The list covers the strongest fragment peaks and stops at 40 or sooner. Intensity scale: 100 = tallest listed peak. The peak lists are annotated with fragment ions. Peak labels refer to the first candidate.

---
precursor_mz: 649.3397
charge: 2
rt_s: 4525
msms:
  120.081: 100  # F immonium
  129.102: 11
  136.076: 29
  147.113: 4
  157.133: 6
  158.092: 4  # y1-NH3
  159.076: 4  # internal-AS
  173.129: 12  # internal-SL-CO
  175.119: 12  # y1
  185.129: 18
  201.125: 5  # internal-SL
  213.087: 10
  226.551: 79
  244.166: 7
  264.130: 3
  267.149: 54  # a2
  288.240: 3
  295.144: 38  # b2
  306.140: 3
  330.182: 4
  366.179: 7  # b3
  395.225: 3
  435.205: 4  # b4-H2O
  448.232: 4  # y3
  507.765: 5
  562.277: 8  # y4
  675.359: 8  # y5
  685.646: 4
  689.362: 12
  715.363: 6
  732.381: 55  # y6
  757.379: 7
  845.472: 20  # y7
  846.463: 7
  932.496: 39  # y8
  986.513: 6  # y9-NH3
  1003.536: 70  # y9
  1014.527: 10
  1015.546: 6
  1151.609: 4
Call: FFASLGLNC[Carbamidomethyl]IR
Estimated probability: 99%
Modifications: carbamidomethylation on C9; Theoretical neutral mass: 1296.6649 Da; Intensity explained: 65%; Bond coverage: 8 of 10; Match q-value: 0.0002; Measured neutral mass: 1296.665 Da; Order not fixed by the main ion series: C9-I10

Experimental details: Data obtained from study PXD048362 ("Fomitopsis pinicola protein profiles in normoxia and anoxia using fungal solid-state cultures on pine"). The analysed material came from Fomitopsis pinicola. Enzyme: trypsin. Acquisition instrument: Orbitrap Exploris 480.